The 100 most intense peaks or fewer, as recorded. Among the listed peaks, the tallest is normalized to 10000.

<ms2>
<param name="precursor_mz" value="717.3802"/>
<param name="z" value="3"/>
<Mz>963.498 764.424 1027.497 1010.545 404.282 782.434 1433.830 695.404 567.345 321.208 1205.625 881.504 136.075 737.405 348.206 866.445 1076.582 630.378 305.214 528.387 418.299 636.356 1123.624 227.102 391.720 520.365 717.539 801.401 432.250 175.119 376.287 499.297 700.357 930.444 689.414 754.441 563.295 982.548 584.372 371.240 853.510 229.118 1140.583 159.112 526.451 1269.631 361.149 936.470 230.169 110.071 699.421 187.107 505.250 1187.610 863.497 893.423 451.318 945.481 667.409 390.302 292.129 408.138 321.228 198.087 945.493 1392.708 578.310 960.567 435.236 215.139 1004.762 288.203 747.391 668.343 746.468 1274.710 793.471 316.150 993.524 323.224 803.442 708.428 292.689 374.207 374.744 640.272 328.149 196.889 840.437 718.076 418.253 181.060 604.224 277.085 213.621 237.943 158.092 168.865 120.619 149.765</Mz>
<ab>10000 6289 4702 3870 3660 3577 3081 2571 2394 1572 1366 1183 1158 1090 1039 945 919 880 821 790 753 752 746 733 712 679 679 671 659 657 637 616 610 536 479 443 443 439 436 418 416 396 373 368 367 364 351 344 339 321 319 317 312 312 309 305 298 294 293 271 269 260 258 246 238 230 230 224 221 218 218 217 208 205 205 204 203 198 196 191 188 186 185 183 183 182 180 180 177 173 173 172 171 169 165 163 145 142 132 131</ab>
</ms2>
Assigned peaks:
y1	175.119
y2	288.203
y3	435.236
y4	563.295
y5	700.357
y6	801.401
y7	930.444
y8	1027.497
y9	1140.583
y10	1269.631
b1	404.282
b2	567.345
b3	695.404
b4	782.434
b5	881.504
b6	1010.545
b7	1123.624
y1-NH3	158.092
y3-CH4SO	371.240
y4-CH4SO	499.297
y5-CH4SO	636.356
y6-CH4SO	737.405
y7-CH4SO	866.445
y8-CH4SO	963.498
y8-H2O++	505.250
y9-CH4SO	1076.582
y10-CH4SO	1205.625
b4-H2O	764.424
b5-H2O	863.497
b6-NH3	993.524
a1	376.287
a3	667.409
a4	754.441
a5	853.510
a6	982.548
internal SV-CO	159.112
internal SV	187.107
internal PE	227.102
internal VE	229.118
internal YQ	292.129
internal SVE	316.150
internal PET	328.149
imm(H)	110.071
imm(Y)	136.075
whole tag	305.214
Shortlist:
1) (tmtpro)-VYQSVELPETHQM(ox)LR | 99%
PTMs: a TMTpro tag on the N-terminus and oxidation on M13
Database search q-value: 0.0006
Protein's organism: Mus musculus
Measured neutral mass: 2149.119 Da
Specificity: one end was not made by the enzyme
Order taken from the database: none

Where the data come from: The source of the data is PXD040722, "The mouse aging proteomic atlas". organism=Mus musculus. Recorded for this sample: strain: C57BL/6J; genotype: wild type; mixed in run: ages 6, 15, 24 and 30 months. The proteins had been digested by trypsin. Instrument for these spectra: Orbitrap Fusion Lumos.